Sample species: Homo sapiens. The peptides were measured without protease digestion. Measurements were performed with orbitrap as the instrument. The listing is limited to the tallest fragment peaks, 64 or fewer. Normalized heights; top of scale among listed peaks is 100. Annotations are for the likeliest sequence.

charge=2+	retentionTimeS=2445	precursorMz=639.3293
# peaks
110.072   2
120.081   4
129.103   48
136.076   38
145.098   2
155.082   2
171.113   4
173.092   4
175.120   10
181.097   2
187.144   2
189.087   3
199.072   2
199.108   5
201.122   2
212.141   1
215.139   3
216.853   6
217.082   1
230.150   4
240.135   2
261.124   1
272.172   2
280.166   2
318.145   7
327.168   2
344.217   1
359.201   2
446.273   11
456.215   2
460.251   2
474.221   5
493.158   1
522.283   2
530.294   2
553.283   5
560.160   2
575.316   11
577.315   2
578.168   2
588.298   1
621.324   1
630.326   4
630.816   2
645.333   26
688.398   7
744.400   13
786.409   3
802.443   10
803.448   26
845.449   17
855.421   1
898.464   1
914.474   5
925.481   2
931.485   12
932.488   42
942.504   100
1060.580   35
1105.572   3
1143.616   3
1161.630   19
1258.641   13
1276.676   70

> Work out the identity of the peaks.
136.076 is Imm-Y, 145.098 is a2, 155.082 is b2-H2O, 173.092 is b2, 175.120 is y1, 272.172 is y2, 318.145 is b3-H2O, 359.201 is y3, 460.251 is y4, 553.283 is y10^2+, 630.326 is precursor-H2O^2+, 630.816 is precursor-NH3^2+, 645.333 is y6, 744.400 is y7, 845.449 is y8, 925.481 is y9-NH3, 942.504 is y9, 1105.572 is y10

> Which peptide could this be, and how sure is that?
#1 ATYPTVGQTSPR (near certain)

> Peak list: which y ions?
y1, y2, y3, y4, y6, y7, y8, y9 and y10.

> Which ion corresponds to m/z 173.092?
m/z 173.092 is identified as b2, representing the first 2 residues (AT), charge 1+.

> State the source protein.
Neurofibromin (NF1, P21359), residues 2506 to 2517.

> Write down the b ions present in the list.
b2.